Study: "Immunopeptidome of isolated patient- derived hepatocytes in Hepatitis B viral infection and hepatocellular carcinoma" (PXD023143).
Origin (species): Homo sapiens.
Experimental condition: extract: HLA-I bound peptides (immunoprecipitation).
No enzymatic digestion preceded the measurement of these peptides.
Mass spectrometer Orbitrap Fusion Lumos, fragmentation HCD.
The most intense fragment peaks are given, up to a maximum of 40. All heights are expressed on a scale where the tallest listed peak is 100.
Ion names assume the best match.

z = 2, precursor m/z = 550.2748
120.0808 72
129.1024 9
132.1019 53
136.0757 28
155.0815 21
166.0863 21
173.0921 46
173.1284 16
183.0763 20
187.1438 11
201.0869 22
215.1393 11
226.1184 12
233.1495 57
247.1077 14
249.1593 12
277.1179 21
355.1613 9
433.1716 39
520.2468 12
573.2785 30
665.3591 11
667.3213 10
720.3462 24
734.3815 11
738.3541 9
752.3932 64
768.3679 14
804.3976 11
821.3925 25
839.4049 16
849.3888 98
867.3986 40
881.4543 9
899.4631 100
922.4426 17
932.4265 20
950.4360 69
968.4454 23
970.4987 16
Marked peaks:
mz,ion
899.4631,y7
849.3888,b7-H2O
120.0808,Imm-F
950.4360,b8-H2O
752.3932,y6
233.1495,y2
132.1019,y1
173.0921,a2
867.3986,b7
573.2785,b5-H2O
720.3462,b6-H2O
968.4454,b8
201.0869,b2
277.1179,internal FE
183.0763,b2-H2O
839.4049,a7
970.4987,y8
734.3815,y6-H2O
215.1393,y2-H2O
665.3591,y5
881.4543,y7-H2O
738.3541,b6
What it could be:
#1 EAFSRFETI (99%)
Theoretical neutral mass: 1098.5346 Da
Bond coverage: 7 of 8
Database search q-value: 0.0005
Protein match: Stabilin-1 (STAB1, Q9NY15)
Protein positions: 517-525
Species: Homo sapiens
Observed mass: 1098.535 Da
Residues the ladder does not order: R5-F6